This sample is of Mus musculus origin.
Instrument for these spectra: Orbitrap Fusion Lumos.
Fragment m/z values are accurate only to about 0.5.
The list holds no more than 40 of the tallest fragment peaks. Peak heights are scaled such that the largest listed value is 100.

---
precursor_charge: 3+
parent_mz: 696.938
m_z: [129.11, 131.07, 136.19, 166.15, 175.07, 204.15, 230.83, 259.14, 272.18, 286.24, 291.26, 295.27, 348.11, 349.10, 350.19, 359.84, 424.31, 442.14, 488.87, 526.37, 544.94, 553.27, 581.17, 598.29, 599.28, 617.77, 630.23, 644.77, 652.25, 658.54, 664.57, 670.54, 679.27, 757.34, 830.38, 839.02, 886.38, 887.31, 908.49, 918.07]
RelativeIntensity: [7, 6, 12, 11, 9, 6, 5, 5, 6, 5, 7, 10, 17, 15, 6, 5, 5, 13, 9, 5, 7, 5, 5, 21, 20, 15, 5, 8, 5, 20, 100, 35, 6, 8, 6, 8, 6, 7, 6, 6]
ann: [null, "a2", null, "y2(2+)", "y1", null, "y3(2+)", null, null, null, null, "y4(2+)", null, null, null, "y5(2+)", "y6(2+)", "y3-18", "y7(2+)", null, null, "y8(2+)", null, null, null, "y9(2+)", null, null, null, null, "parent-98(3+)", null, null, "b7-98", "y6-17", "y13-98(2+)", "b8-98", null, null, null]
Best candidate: SARES(+79.97)EDEEEEEEERR
Estimated confidence: 0.55
Not ruled out: S(+79.97)ARESEDEEEEEEERR, probability 0.40
Species: Mus musculus | Neutral mass: 2087.792 Da